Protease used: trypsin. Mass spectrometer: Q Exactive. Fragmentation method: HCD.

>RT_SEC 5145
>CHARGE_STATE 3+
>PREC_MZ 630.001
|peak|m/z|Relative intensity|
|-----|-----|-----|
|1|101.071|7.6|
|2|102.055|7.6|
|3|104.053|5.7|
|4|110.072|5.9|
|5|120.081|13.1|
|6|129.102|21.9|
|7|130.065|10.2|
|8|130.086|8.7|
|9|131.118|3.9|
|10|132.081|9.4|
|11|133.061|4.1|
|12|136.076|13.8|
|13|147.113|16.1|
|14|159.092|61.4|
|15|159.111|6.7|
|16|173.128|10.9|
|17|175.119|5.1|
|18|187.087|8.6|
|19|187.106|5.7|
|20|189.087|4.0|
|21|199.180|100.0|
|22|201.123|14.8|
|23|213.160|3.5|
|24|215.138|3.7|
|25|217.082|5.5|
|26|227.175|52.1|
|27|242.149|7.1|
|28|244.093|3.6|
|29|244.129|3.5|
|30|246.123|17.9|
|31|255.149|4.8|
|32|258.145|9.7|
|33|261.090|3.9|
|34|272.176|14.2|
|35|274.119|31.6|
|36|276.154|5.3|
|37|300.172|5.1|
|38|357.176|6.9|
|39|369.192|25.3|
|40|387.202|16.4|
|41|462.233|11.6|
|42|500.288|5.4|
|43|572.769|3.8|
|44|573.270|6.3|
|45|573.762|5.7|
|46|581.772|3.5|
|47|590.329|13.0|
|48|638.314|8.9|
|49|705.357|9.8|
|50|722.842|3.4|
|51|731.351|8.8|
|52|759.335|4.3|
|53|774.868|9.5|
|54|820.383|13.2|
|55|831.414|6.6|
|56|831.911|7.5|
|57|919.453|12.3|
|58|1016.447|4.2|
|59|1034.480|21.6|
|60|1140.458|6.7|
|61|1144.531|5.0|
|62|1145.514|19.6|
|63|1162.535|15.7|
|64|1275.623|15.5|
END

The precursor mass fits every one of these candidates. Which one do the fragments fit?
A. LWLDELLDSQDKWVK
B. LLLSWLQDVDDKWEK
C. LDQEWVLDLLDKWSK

B (LLLSWLQDVDDKWEK). Matches (b and y ions) = 2 for A, 16 for B and 2 for C.

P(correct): 99%
Ions assigned:
* 147.11 = y1
* 276.15 = y2
* 462.23 = y3
* 590.33 = y4
* 705.36 = y5
* 820.38 = y6
* 919.45 = y7
* 1034.48 = y8
* 1162.54 = y9
* 581.77 = y9++
* 1275.62 = y10
* 638.31 = y10++
* 731.35 = y11++
* 774.87 = y12++
* 831.41 = y13++
* 227.18 = b2
* 129.10 = y1-H2O
* 130.09 = y1-NH3
* 258.15 = y2-H2O
* 1144.53 = y9-H2O
* 1145.51 = y9-NH3
* 572.77 = y9-H2O++
* 722.84 = y11-NH3++
* 199.18 = a2
* 173.13 = internal-LS-CO
* 201.12 = internal-LS
* 242.15 = internal-LQ
* 244.09 = internal-QD
* 244.13 = internal-DK
* 246.12 = internal-SW-CO
* 272.18 = internal-WL-CO
* 274.12 = internal-SW
* 300.17 = internal-WL
* 357.18 = internal-LQD
* 369.19 = internal-LSW-H2O
* 387.20 = internal-LSW
* 500.29 = internal-LLSW
* 101.07 = imm(Q)
* 102.06 = imm(E)
* 159.09 = imm(W)
* 831.91 = y13++ isotope